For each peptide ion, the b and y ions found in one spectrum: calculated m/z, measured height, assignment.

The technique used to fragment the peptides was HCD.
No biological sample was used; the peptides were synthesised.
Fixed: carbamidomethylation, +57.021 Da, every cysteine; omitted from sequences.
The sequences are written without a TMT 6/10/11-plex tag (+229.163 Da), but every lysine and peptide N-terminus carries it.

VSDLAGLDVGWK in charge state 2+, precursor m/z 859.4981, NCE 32
```text
<peak mz="329.239" i="45"/> = b1;
<peak mz="376.276" i="42"/> = y1;
<peak mz="416.271" i="13"/> = b2;
<peak mz="531.298" i="100"/> = b3;
<peak mz="562.355" i="16"/> = y2;
<peak mz="619.377" i="43"/> = y3;
<peak mz="644.382" i="30"/> = b4;
<peak mz="715.419" i="33"/> = b5;
<peak mz="718.445" i="72"/> = y4;
<peak mz="772.440" i="16"/> = b6;
<peak mz="833.472" i="23"/> = y5;
<peak mz="885.524" i="15"/> = b7;
<peak mz="946.556" i="7"/> = y6;
<peak mz="1000.551" i="54"/> = b8;
<peak mz="1003.577" i="27"/> = y7;
<peak mz="1074.615" i="19"/> = y8;
<peak mz="1099.620" i="13"/> = b9;
<peak mz="1156.641" i="10"/> = b10;
<peak mz="1187.699" i="29"/> = y9;
<peak mz="1302.725" i="5"/> = y10;
<peak mz="1342.720" i="5"/> = b11;
<peak mz="1389.758" i="18"/> = y11
```

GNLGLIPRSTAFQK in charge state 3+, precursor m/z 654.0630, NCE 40
```text
<peak mz="287.192" i="10"/> = b1;
<peak mz="376.276" i="35"/> = y1;
<peak mz="401.235" i="28"/> = b2;
<peak mz="504.334" i="23"/> = y2;
<peak mz="514.319" i="13"/> = b3;
<peak mz="525.835" i="11"/> = b8(2+);
<peak mz="569.351" i="2"/> = b9(2+);
<peak mz="571.340" i="69"/> = b4;
<peak mz="582.340" i="15"/> = y8(2+);
<peak mz="619.875" i="2"/> = b10(2+);
<peak mz="638.882" i="4"/> = y9(2+);
<peak mz="651.403" i="24"/> = y3;
<peak mz="684.424" i="100"/> = b5;
<peak mz="695.424" i="5"/> = y10(2+);
<peak mz="722.440" i="18"/> = y4;
<peak mz="723.935" i="16"/> = y11(2+);
<peak mz="728.927" i="4"/> = b12(2+);
<peak mz="780.477" i="11"/> = y12(2+);
<peak mz="792.957" i="8"/> = b13(2+);
<peak mz="797.508" i="57"/> = b6;
<peak mz="823.488" i="13"/> = y5;
<peak mz="837.499" i="7"/> = y13(2+);
<peak mz="910.520" i="21"/> = y6;
<peak mz="1066.621" i="2"/> = y7;
<peak mz="1163.673" i="10"/> = y8;
<peak mz="1276.757" i="2"/> = y9;
<peak mz="1456.847" i="2"/> = b12
```

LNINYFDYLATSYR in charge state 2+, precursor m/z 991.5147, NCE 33
```text
<peak mz="175.119" i="49"/> = y1;
<peak mz="338.182" i="11"/> = y2;
<peak mz="343.254" i="94"/> = b1;
<peak mz="425.214" i="11"/> = y3;
<peak mz="457.297" i="93"/> = b2;
<peak mz="526.262" i="13"/> = y4;
<peak mz="570.381" i="46"/> = b3;
<peak mz="597.299" i="15"/> = y5;
<peak mz="684.424" i="44"/> = b4;
<peak mz="710.383" i="11"/> = y6;
<peak mz="847.488" i="25"/> = b5;
<peak mz="873.446" i="100"/> = y7;
<peak mz="988.473" i="11"/> = y8;
<peak mz="994.556" i="10"/> = b6;
<peak mz="1109.583" i="60"/> = b7;
<peak mz="1135.542" i="13"/> = y9;
<peak mz="1272.646" i="13"/> = b8;
<peak mz="1298.605" i="8"/> = y10;
<peak mz="1385.730" i="7"/> = b9;
<peak mz="1412.648" i="15"/> = y11;
<peak mz="1456.767" i="4"/> = b10;
<peak mz="1639.775" i="11"/> = y13
```

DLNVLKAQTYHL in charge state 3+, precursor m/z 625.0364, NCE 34
```text
<peak mz="132.102" i="1"/> = y1;
<peak mz="269.161" i="100"/> = y2;
<peak mz="345.197" i="14"/> = b1;
<peak mz="432.224" i="10"/> = y3;
<peak mz="458.281" i="6"/> = b2;
<peak mz="533.272" i="5"/> = y4;
<peak mz="545.316" i="2"/> = y7(2+);
<peak mz="571.371" i="59"/> = b6(2+);
<peak mz="572.324" i="34"/> = b3;
<peak mz="601.858" i="2"/> = y8(2+);
<peak mz="606.889" i="36"/> = b7(2+);
<peak mz="670.919" i="55"/> = b8(2+);
<peak mz="721.443" i="69"/> = b9(2+);
<peak mz="732.367" i="2"/> = y6;
<peak mz="764.956" i="1"/> = y11(2+);
<peak mz="784.477" i="4"/> = b5;
<peak mz="802.974" i="50"/> = b10(2+);
<peak mz="871.504" i="1"/> = b11(2+);
<peak mz="1089.625" i="1"/> = y7
```

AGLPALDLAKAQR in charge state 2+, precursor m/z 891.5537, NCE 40
```text
<peak mz="175.119" i="37"/> = y1;
<peak mz="301.207" i="30"/> = b1;
<peak mz="303.178" i="4"/> = y2;
<peak mz="358.229" i="100"/> = b2;
<peak mz="374.215" i="5"/> = y3;
<peak mz="458.301" i="7"/> = y6(2+);
<peak mz="471.313" i="67"/> = b3;
<peak mz="568.366" i="3"/> = b4;
<peak mz="639.403" i="16"/> = b5;
<peak mz="656.401" i="11"/> = y10(2+);
<peak mz="704.950" i="3"/> = b10(2+);
<peak mz="731.473" i="4"/> = y4;
<peak mz="740.469" i="2"/> = b11(2+);
<peak mz="752.487" i="7"/> = b6;
<peak mz="802.510" i="3"/> = y5;
<peak mz="804.498" i="2"/> = b12(2+);
<peak mz="867.514" i="13"/> = b7;
<peak mz="915.594" i="48"/> = y6;
<peak mz="980.598" i="4"/> = b8;
<peak mz="1030.621" i="5"/> = y7;
<peak mz="1051.635" i="3"/> = b9;
<peak mz="1143.705" i="4"/> = y8;
<peak mz="1214.742" i="4"/> = y9;
<peak mz="1311.795" i="29"/> = y10;
<peak mz="1481.900" i="3"/> = y12
```

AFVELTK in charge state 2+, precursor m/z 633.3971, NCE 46
```text
<peak mz="301.207" i="100"/> = b1;
<peak mz="376.276" i="34"/> = y1;
<peak mz="448.276" i="91"/> = b2;
<peak mz="477.323" i="25"/> = y2;
<peak mz="547.344" i="37"/> = b3;
<peak mz="590.407" i="17"/> = y3;
<peak mz="676.387" i="52"/> = b4;
<peak mz="719.450" i="11"/> = y4;
<peak mz="789.471" i="7"/> = b5;
<peak mz="818.518" i="5"/> = y5;
<peak mz="965.587" i="2"/> = y6
```

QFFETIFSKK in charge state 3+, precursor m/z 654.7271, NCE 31
```text
<peak mz="120.081" i="5"/> = F immonium;
<peak mz="358.229" i="39"/> = b1;
<peak mz="376.276" i="24"/> = y1;
<peak mz="410.786" i="15"/> = y3(2+);
<peak mz="484.321" i="29"/> = y4(2+);
<peak mz="505.297" i="19"/> = b2;
<peak mz="540.863" i="11"/> = y5(2+);
<peak mz="591.387" i="39"/> = y6(2+);
<peak mz="652.366" i="13"/> = b3;
<peak mz="655.908" i="23"/> = y7(2+);
<peak mz="729.442" i="41"/> = y8(2+);
<peak mz="733.534" i="9"/> = y2;
<peak mz="781.408" i="25"/> = b4;
<peak mz="793.953" i="24"/> = b9(2+);
<peak mz="802.976" i="100"/> = y9(2+);
<peak mz="820.566" i="16"/> = y3;
<peak mz="882.456" i="26"/> = b5;
<peak mz="967.634" i="24"/> = y4;
<peak mz="995.540" i="16"/> = b6;
<peak mz="1142.608" i="7"/> = b7;
<peak mz="1181.766" i="7"/> = y6
```

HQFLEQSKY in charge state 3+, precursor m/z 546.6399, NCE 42
```text
<peak mz="182.081" i="9"/> = y1;
<peak mz="184.118" i="6"/> = b1(2+);
<peak mz="248.147" i="59"/> = b2(2+);
<peak mz="321.682" i="22"/> = b3(2+);
<peak mz="367.229" i="97"/> = b1;
<peak mz="495.288" i="100"/> = b2;
<peak mz="539.339" i="23"/> = y2;
<peak mz="626.371" i="42"/> = y3;
<peak mz="642.356" i="43"/> = b3;
<peak mz="754.430" i="15"/> = y4;
<peak mz="755.440" i="20"/> = b4;
<peak mz="883.472" i="15"/> = y5;
<peak mz="884.483" i="19"/> = b5
```

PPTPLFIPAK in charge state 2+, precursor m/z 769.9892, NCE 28
```text
<peak mz="327.223" i="4"/> = b1;
<peak mz="376.276" i="32"/> = y1;
<peak mz="447.313" i="3"/> = y2;
<peak mz="525.323" i="42"/> = b3;
<peak mz="544.366" i="100"/> = y3;
<peak mz="657.450" i="13"/> = y4;
<peak mz="735.460" i="15"/> = b5;
<peak mz="804.518" i="13"/> = y5;
<peak mz="882.529" i="19"/> = b6;
<peak mz="995.613" i="43"/> = b7;
<peak mz="1014.655" i="22"/> = y7;
<peak mz="1163.703" i="5"/> = b9;
<peak mz="1212.755" i="16"/> = y9
```

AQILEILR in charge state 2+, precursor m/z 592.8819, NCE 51
```text
<peak mz="175.119" i="65"/> = y1;
<peak mz="288.203" i="8"/> = y2;
<peak mz="301.207" i="37"/> = b1;
<peak mz="429.266" i="100"/> = b2;
<peak mz="530.330" i="3"/> = y4;
<peak mz="542.350" i="61"/> = b3;
<peak mz="643.414" i="4"/> = y5;
<peak mz="655.434" i="28"/> = b4;
<peak mz="756.498" i="7"/> = y6;
<peak mz="784.477" i="15"/> = b5;
<peak mz="884.556" i="1"/> = y7
```

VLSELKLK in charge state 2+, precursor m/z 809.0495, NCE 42
```text
<peak mz="329.239" i="70"/> = b1;
<peak mz="376.276" i="100"/> = y1;
<peak mz="442.323" i="35"/> = b2;
<peak mz="489.360" i="34"/> = y2;
<peak mz="529.355" i="16"/> = b3;
<peak mz="564.873" i="16"/> = b6(2+);
<peak mz="658.397" i="50"/> = b4;
<peak mz="771.481" i="25"/> = b5;
<peak mz="846.618" i="16"/> = y3;
<peak mz="959.702" i="19"/> = y4;
<peak mz="1088.744" i="10"/> = y5;
<peak mz="1128.739" i="17"/> = b6;
<peak mz="1175.776" i="18"/> = y6;
<peak mz="1241.823" i="9"/> = b7;
<peak mz="1288.860" i="19"/> = y7
```